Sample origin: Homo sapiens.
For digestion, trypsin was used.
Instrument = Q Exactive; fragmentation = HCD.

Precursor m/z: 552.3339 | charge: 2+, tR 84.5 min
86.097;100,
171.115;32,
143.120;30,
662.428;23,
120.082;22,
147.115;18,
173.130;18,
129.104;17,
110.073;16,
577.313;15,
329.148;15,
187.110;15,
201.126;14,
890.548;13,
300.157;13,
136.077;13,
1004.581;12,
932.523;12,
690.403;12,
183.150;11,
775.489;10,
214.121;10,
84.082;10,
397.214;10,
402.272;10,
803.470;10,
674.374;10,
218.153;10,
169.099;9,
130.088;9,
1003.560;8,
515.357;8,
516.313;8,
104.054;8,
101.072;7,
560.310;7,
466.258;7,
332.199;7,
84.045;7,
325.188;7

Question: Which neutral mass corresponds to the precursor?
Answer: The expression (m/z − 1.00728) × 2 evaluates to 1102.653 Da.

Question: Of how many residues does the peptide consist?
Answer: The peptide has 10 residues.

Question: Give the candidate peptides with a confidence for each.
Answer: VNDLFLAIAK [confident, 99%]

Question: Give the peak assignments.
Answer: y1 +K = 147.115, y2 +A = 218.153, y4 +AI = 402.272, y5 +L = 515.357, y6 +F = 662.428, y8 +DL = 890.548, y9 +N = 1004.581, b2 +VN = 214.121, b3 +D = 329.148, y1-H2O = 129.104, y1-NH3 = 130.088, y2-NH3 = 201.126, internal FLA = 332.199, imm K-NH3 = 84.082, imm L/I = 86.097, imm F = 120.082

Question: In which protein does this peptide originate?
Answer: Ras-related protein Rab-5B (RAB5B, P61020), residues 170 to 179.

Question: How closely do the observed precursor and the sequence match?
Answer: The computed m/z is 552.3266; the error is therefore +13.2 ppm.